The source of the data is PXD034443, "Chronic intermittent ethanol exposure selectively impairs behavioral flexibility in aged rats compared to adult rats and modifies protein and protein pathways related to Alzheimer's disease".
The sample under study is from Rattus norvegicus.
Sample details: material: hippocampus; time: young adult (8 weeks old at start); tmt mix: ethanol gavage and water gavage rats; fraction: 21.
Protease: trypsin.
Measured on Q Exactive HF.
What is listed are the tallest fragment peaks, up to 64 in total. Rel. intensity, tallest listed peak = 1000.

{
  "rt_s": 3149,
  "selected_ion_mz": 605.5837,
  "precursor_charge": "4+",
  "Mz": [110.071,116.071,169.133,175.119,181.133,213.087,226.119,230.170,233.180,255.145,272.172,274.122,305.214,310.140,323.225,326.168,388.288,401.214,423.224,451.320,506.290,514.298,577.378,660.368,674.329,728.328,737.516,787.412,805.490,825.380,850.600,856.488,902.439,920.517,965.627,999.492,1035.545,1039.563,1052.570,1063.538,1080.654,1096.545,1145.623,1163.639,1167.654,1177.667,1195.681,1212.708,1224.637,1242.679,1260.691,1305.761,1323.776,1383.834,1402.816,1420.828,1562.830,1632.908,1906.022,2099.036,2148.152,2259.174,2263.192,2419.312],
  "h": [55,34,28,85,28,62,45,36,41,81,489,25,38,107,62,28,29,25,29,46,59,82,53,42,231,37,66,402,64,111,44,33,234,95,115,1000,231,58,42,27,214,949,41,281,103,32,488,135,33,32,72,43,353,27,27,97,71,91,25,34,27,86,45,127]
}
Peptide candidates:
  (+304.21)-KLDDDK(+304.21)PPDIC(+57.02)LEPR | 80%
  K(+304.21)LDDDK(+304.21)PPDIC(+57.02)LEPR | 15%
Taxon: Rattus norvegicus
Precursor neutral mass: 2418.306 Da
Ion assignments (top candidate): 175.119 [y1], 213.087 [internal-PD], 255.145 [y2-NH3], 272.172 [y2], 274.122 [internal-IC(+57.02)], 305.214 [intact tag], 310.140 [internal-PPD], 326.168 [internal-PDI], 401.214 [y3], 423.224 [internal-PPDI], 514.298 [y4], 674.329 [y5], 728.328 [internal-PDIC(+57.02)LE], 787.412 [y6], 902.439 [y7], 999.492 [y8], 1096.545 [y9], 1305.761 [b6-H2O], 1323.776 [b6], 1402.816 [b7-H2O], 1420.828 [b7], 1632.908 [b9], 1906.022 [b11], 2148.152 [b13], 2419.312 [parent]